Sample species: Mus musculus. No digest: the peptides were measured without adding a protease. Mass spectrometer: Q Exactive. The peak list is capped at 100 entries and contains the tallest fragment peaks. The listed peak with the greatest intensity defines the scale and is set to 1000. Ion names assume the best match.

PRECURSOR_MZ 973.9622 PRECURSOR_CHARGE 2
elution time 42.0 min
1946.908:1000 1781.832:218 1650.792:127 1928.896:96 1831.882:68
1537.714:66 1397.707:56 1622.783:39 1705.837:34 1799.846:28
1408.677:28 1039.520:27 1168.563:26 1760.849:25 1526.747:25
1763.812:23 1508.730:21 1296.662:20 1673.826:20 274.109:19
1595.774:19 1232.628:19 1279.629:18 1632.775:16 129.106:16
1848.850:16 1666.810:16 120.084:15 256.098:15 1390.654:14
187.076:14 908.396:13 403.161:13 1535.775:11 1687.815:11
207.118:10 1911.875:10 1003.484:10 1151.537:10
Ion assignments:
- b4-H2O, 403.161
- b8, 908.396
- y8, 1039.520
- b10, 1151.537
- y9, 1168.563
- b11, 1279.629
- y10, 1296.662
- b12-H2O, 1390.654
- y11, 1397.707
- b12, 1408.677
- y12-H2O, 1508.730
- y12, 1526.747
- b13, 1537.714
- b14-H2O, 1632.775
- b14, 1650.792
- y13, 1673.826
- y14, 1760.849
- b15-H2O, 1763.812
- b15, 1781.832
- y15, 1831.882
- p, 1946.908
Proposed peptides:
1) DASFETKESRKEELMF - 99%
Mass error: +0.4 ppm | Bond coverage: 14 of 15 | Protein match: Destrin (Dstn, Q9R0P5) | Location: 86-101 | Species: Mus musculus | Precursor neutral mass: 1945.910 Da